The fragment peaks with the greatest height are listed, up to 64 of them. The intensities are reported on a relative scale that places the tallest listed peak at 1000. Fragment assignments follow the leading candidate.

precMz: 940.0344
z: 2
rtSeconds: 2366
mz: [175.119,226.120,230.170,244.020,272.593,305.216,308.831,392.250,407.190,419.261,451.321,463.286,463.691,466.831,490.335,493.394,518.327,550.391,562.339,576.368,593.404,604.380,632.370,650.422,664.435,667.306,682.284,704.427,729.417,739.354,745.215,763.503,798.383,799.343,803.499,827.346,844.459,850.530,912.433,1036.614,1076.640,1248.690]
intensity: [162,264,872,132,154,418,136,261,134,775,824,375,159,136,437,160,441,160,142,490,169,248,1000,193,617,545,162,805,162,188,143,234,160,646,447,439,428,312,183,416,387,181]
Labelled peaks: 451.321 = y1, 550.391 = y2, 664.435 = y3, 763.503 = y4, 850.530 = y5, 1036.614 = y6, 419.261 = b1, 518.327 = b2, 632.370 = b3, 729.417 = b4, 490.335 = a2, 604.380 = a3, 305.216 = cleaved tag
Top candidate: [TMTpro]-NVNPNWSVNVK[TMTpro] [90%]
Molecular formula: C72[13C]14H137N19[15N]4O23; Theoretical neutral mass: 1878.0609 Da; Error: -3.5 ppm; Matched intensity: 41%; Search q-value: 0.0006; Measured neutral mass: 1878.054 Da; Order not fixed by the main ion series: none

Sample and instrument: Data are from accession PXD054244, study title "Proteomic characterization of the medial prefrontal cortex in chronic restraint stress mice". Taxonomy: Mus musculus. Digested with trypsin. Acquisition was done on Orbitrap Fusion Lumos.